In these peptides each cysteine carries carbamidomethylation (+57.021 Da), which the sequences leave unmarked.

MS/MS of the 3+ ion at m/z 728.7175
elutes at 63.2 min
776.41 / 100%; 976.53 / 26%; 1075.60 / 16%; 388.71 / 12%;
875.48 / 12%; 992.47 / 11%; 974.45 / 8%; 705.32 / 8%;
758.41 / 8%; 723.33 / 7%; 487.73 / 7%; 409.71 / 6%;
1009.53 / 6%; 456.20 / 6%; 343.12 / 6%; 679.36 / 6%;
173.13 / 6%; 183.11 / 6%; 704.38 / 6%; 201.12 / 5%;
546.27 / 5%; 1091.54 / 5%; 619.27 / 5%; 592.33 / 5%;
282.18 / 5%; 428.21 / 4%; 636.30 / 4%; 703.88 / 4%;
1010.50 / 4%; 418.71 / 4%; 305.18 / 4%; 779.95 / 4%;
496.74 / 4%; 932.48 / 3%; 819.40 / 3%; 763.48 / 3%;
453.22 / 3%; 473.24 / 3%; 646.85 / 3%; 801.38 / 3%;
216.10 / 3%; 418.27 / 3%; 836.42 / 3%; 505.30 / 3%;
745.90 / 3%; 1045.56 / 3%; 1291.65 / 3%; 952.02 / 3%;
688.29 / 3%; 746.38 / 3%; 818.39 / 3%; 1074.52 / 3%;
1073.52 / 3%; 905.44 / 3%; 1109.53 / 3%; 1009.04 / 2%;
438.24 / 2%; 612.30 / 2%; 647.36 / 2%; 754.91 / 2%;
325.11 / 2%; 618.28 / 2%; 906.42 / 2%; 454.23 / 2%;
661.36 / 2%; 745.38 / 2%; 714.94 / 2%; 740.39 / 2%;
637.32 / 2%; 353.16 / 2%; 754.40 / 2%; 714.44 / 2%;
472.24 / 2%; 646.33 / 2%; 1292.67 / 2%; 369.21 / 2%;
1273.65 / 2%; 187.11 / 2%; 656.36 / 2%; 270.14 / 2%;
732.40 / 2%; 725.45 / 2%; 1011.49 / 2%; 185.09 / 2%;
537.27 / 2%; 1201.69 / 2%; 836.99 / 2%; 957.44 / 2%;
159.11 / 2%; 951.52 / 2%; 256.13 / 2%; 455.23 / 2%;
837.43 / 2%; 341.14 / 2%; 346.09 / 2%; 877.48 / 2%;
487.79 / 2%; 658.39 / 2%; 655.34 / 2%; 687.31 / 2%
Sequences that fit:
#1 QSSGLYSLSSVVTVPSSSLGTK [0.99]
Precursor error: -0.7 ppm
Explained intensity: 58%
Backbone bonds with an ion: 14 of 21
Protein: Immunoglobulin heavy constant gamma 4 (IGHG4, P01861)
Position in protein: 58-79
Species: Homo sapiens
Observed mass: 2183.131 Da
Stretches of unproven order: Q1-S2, S3-L5, S9-V11, G20-K22
Labelled peaks: 159.11 (int. SV-CO); 185.09 (int. PS); 187.11 (int. SV); 201.12 (y4-NH3²⁺); 216.10 (b2); 305.18 (y3); 343.12 (b4-NH3); 388.71 (y8²⁺); 418.27 (y4); 455.23 (b5-H2O); 472.24 (int. PSSSL); 473.24 (b5); 505.30 (y5); 592.33 (y6); 619.27 (b6-NH3); 636.30 (b6); 679.36 (y7); 705.32 (b7-H2O); 723.33 (b7); 758.41 (y8-H2O); 776.41 (y8); 818.39 (b8-H2O); 836.42 (b8); 875.48 (y9); 905.44 (b9-H2O); 906.42 (b9-NH3); 976.53 (y10); 992.47 (b10-H2O); 1075.60 (y11); 1091.54 (b11-H2O); 1291.65 (b13-H2O)

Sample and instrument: The sample analysed here came from Homo sapiens. Conditions of this sample: material: serum antibodies; extract: desmoglein affinity-purified (bound) fraction; method: LC-MS/MS, Q Exactive Plus. Tandem mass spectra were obtained by HCD.